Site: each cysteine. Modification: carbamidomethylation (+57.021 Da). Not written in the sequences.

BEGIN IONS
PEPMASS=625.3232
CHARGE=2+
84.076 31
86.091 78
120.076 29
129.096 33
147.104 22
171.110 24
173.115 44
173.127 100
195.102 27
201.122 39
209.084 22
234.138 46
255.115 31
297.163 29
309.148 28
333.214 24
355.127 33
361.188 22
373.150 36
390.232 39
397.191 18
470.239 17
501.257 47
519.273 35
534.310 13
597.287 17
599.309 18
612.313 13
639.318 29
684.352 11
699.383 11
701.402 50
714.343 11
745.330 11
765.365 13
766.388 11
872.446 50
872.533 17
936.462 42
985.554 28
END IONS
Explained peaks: 333.214 y3, 390.232 y4, 519.273 y5, 201.122 b2, 872.446 y9-CH4SO, 714.343 b7-NH3, 173.127 a2
Proposed peptide: SLLGNM(ox)VEGVSK
Estimated confidence: 0.90
Mods: oxidation on M6
Molecular formula: C52H92N14O19S
Precursor error: -5.2 ppm
Matched intensity: 25%
Bonds covered: 4 of 11
Source protein: Large ribosomal subunit protein uL6 (rplF, P46898)
Protein positions: 71-82
Taxon: Bacillus subtilis
Precursor neutral mass: 1248.632 Da

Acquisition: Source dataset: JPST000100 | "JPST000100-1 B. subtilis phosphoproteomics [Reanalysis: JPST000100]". Sampled organism(s): Bacillus subtilis. Sample conditions: extract: phosphopeptide enrichment. Protein cleavage by trypsin. Analysis was carried out on TripleTOF 5600.